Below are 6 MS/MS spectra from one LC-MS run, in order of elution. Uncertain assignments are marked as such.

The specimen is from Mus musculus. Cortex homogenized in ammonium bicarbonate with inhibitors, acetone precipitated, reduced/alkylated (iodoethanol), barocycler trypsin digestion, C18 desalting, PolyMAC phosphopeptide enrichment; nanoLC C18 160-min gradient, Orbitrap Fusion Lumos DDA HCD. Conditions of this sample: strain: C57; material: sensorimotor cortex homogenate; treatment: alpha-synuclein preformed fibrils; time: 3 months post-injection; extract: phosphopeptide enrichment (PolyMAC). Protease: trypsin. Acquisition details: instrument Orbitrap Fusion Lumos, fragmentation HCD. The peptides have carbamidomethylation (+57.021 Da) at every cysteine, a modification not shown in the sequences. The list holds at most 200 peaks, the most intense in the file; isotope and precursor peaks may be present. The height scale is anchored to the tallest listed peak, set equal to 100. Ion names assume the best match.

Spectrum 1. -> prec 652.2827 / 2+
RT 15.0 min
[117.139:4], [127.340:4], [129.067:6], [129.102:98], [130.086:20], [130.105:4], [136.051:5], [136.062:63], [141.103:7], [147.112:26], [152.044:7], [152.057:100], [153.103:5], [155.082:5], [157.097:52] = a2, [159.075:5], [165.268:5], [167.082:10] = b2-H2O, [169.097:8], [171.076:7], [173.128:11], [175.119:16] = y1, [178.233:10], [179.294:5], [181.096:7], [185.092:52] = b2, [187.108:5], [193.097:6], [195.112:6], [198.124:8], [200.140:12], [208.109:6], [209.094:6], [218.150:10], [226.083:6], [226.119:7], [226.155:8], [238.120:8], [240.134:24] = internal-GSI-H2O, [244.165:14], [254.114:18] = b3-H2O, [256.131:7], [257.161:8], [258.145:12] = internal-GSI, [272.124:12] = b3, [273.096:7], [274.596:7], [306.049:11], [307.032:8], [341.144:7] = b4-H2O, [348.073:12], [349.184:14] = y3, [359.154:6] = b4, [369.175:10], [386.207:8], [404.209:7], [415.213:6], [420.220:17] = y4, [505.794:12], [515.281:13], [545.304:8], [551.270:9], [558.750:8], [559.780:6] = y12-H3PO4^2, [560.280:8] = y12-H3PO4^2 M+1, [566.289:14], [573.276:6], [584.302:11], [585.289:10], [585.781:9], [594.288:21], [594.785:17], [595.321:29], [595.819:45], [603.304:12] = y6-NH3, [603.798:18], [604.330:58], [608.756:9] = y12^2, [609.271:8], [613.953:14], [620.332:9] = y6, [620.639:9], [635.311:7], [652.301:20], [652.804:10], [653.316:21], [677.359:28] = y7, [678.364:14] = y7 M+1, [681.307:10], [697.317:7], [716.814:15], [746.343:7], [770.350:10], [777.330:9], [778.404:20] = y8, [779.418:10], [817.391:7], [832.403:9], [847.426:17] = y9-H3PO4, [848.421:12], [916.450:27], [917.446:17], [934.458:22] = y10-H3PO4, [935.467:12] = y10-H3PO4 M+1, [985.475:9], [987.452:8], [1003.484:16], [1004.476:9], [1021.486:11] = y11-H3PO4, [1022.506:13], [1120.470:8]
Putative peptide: SPSSS[Phospho]TGSIASSR (95%)
Theoretical neutral mass: 1302.5453 Da; Precursor error: +4.3 ppm; Order taken from the database: S8-I9

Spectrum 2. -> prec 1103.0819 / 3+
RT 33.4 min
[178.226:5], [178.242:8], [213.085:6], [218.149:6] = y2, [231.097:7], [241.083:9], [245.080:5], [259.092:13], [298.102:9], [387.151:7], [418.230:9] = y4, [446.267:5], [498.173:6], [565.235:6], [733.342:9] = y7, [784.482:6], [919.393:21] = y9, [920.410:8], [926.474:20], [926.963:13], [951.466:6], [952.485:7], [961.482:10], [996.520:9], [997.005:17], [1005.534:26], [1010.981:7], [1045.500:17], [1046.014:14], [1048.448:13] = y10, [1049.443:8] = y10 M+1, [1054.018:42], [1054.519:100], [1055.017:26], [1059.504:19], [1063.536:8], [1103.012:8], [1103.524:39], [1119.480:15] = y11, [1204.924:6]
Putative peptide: EGSS[Phospho]EKDEGEQEEEEGETEAEGEGEEAEAK (25%) / EGS[Phospho]SEKDEGEQEEEEGETEAEGEGEEAEAK (25%) / EGSSEKDEGEQEEEEGET[Phospho]EAEGEGEEAEAK (5%)

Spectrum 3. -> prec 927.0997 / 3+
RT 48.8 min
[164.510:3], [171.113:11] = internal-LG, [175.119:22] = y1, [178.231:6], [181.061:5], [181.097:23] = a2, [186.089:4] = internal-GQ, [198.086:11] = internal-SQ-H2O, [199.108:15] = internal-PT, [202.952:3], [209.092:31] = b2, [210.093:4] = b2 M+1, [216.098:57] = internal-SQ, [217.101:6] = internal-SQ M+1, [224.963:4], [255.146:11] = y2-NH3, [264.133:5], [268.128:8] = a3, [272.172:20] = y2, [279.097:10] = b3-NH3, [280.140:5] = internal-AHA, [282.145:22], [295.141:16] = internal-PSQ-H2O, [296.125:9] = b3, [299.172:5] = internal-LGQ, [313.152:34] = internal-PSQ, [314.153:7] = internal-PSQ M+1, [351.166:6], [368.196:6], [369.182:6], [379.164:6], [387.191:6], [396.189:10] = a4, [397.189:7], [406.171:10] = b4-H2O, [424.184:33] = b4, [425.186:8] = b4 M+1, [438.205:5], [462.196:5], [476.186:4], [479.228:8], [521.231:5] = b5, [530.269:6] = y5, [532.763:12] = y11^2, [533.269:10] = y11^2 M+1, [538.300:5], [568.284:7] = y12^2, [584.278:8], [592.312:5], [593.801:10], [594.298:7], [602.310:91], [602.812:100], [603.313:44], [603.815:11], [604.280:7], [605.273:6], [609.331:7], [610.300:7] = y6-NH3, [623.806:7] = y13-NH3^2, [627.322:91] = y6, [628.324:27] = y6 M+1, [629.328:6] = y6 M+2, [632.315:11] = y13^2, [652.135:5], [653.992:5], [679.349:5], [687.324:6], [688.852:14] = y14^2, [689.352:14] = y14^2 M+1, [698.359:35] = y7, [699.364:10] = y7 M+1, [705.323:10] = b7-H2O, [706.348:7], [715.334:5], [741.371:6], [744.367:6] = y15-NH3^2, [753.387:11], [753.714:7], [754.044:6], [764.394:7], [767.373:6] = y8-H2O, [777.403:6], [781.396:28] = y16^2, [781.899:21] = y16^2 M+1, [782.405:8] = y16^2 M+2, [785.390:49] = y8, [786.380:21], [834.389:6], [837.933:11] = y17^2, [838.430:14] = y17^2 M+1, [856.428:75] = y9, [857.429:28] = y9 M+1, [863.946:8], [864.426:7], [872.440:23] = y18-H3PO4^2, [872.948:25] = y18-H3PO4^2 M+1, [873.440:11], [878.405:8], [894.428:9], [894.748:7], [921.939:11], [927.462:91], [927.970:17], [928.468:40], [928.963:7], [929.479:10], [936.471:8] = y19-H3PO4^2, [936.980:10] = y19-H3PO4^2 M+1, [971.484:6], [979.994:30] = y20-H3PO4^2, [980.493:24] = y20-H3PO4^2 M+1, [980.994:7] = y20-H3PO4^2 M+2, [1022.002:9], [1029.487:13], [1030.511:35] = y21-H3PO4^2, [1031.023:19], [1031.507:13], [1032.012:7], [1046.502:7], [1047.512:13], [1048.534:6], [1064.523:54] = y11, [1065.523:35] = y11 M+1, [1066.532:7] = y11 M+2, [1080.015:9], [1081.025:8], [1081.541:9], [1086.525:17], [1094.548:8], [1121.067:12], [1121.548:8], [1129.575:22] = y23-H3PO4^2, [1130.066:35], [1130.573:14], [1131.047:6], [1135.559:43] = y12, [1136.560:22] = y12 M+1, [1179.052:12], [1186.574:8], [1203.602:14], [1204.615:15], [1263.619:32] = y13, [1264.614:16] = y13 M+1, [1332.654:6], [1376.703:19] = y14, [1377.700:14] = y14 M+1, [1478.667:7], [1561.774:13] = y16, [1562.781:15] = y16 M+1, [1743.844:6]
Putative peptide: [Gln->pyro-Glu]-QPSQPTTSQS[Phospho]LGQLQAHAASAPGSNPR (95%)
Theoretical neutral mass: 2778.2722 Da; Precursor error: +1.8 ppm; Order taken from the database: Q1-P2, T6-S10, G12-Q13, H17-A18, G23-N25

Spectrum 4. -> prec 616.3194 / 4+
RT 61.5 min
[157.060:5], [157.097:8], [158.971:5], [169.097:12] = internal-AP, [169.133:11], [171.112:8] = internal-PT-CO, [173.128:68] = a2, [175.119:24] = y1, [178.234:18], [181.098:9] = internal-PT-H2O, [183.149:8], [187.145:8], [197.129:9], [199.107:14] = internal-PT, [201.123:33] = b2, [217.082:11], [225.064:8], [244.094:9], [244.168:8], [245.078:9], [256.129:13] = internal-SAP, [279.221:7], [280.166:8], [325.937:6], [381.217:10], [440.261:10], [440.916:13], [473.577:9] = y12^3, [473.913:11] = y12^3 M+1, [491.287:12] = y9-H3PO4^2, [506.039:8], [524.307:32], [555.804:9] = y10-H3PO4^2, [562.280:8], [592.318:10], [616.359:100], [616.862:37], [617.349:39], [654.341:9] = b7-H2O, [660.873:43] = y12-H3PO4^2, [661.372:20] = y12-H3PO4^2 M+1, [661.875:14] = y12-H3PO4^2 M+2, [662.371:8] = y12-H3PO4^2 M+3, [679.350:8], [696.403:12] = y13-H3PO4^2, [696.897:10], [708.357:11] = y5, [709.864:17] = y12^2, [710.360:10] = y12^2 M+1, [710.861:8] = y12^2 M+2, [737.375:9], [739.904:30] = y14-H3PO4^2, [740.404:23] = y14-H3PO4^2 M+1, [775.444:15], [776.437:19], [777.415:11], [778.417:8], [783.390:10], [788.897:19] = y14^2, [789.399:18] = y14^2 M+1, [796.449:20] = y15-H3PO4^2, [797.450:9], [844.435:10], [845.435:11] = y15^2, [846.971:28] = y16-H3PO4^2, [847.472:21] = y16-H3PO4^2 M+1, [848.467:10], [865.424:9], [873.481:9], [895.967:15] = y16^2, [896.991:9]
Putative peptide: SLSSPTVTLSAPLEGAKDS[Phospho]PIRR (90%)
Theoretical neutral mass: 2461.2578 Da; Precursor error: -3.8 ppm; Order taken from the database: S1-L2, S3-V7, S10-A11, P12-D18, S19-R22

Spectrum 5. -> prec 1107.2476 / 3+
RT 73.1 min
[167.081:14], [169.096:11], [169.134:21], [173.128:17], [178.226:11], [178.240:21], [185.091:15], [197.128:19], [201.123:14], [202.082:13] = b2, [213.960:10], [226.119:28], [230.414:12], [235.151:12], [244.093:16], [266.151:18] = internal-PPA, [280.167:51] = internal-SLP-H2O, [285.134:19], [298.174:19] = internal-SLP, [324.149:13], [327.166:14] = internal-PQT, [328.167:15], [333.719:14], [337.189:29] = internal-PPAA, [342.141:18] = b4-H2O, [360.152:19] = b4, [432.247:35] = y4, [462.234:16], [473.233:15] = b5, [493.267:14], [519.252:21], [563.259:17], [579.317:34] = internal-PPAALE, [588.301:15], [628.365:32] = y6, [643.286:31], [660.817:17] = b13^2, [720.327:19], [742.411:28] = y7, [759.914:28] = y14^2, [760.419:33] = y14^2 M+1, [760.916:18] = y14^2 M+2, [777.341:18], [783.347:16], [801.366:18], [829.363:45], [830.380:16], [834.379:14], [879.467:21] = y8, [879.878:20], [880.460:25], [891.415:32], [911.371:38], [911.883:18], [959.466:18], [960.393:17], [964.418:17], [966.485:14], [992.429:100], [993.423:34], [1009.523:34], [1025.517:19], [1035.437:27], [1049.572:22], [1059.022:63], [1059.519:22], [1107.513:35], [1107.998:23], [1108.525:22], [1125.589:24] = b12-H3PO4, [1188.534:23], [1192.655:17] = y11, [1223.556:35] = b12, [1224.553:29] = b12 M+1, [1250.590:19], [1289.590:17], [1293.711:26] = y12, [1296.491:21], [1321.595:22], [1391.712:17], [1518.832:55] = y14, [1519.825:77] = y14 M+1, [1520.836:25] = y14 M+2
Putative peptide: NSSAITS[Phospho]PKGSLPPAALEPQTTVIHNPVDGIK (70%) / NSSAITSPKGS[Phospho]LPPAALEPQTTVIHNPVDGIK (10%) / NSSAIT[Phospho]SPKGSLPPAALEPQTTVIHNPVDGIK (10%)

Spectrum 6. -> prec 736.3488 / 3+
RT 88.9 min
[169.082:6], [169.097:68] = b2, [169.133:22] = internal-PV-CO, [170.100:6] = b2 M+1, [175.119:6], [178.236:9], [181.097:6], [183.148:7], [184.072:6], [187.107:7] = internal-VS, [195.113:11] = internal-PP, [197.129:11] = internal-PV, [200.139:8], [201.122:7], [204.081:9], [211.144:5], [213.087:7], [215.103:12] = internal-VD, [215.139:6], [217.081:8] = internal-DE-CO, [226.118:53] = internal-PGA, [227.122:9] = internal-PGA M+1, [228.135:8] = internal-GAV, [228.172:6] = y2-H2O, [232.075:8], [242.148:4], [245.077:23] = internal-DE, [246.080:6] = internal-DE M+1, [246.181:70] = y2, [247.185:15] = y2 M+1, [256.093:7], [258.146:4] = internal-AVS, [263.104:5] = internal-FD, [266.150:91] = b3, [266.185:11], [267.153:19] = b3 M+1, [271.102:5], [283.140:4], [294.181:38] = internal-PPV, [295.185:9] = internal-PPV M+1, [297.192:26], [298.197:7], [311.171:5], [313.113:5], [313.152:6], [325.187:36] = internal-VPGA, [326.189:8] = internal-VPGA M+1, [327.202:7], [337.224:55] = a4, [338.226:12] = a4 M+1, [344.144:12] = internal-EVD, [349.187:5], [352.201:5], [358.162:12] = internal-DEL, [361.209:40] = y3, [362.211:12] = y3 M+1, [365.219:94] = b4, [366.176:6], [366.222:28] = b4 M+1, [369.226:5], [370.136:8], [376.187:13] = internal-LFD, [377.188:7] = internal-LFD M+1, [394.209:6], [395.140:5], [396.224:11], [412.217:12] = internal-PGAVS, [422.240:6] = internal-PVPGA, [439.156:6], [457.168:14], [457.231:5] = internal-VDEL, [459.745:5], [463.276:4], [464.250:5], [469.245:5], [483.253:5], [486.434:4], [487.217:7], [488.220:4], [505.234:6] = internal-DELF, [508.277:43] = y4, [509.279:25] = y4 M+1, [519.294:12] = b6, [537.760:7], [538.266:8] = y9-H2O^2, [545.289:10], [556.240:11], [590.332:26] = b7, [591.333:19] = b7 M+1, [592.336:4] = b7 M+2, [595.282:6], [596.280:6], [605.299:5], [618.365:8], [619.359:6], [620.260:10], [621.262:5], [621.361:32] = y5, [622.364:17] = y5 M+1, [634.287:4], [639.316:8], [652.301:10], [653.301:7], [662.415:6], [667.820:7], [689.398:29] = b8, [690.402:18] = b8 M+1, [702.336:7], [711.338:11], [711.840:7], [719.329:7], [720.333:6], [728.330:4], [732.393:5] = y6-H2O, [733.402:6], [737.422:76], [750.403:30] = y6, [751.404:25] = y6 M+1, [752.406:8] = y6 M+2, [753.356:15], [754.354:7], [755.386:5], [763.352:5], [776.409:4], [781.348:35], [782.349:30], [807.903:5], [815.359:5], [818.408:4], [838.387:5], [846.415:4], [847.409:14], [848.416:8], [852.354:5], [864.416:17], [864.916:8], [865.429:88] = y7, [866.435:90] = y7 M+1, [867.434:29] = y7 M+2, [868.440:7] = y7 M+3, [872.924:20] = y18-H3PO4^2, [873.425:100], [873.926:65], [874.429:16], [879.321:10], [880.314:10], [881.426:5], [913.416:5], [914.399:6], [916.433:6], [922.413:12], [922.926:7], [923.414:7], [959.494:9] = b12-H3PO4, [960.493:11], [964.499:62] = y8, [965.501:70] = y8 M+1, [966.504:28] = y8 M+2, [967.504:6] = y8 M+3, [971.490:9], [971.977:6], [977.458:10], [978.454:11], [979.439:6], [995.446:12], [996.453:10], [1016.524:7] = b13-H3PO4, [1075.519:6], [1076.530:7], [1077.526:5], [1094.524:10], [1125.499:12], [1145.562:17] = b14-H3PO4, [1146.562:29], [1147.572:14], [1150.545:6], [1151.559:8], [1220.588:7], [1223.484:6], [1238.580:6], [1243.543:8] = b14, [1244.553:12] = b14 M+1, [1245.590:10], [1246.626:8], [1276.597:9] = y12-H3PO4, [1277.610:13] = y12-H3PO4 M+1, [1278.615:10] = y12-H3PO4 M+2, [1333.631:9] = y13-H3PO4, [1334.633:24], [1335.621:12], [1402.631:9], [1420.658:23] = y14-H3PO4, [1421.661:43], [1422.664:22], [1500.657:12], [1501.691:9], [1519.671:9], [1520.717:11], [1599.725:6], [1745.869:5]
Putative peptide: APPVPGAVSGGS[Phospho]GEVDELFDVK (60%) / APPVPGAVS[Phospho]GGSGEVDELFDVK (35%)